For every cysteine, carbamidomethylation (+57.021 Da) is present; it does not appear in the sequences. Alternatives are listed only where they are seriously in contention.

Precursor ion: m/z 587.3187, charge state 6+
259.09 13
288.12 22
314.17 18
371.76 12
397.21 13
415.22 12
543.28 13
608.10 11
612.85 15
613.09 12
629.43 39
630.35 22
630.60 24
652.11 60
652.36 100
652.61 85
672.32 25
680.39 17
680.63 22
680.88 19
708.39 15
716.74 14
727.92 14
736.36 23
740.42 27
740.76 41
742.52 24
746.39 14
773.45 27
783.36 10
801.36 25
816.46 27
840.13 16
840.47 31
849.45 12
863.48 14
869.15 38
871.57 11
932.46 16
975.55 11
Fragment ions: 629.43 = y6+; 742.52 = y7+; 371.76 = y7++; 871.57 = y8+; 716.74 = y19+++; 740.42 = y20+++; 773.45 = y21+++; 816.46 = y22+++; 840.13 = y23+++; 869.15 = y24+++; 314.17 = b3+; 415.22 = b4+; 543.28 = b5+; 672.32 = b6+; 801.36 = b7+; 397.21 = b4-H2O+; 783.36 = b7-H2O+; 288.12 = internal-SAE; 740.76 = y20+++ iso1; 840.47 = y23+++ iso1
Candidate: LAETQEEISAEVAAKAERVHELNEEIGKLLAK - 90%
PTMs: none | Calculated monoisotopic mass: 3517.8628 Da | Intensity explained: 46% | Bonds covered: 14 of 31 | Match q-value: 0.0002 | Order taken from the database: L1-E3, A14-E24, G27-K32

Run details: The study's record names Homo sapiens and Mus musculus. Protein cleavage by trypsin. Which instrument? Q Exactive.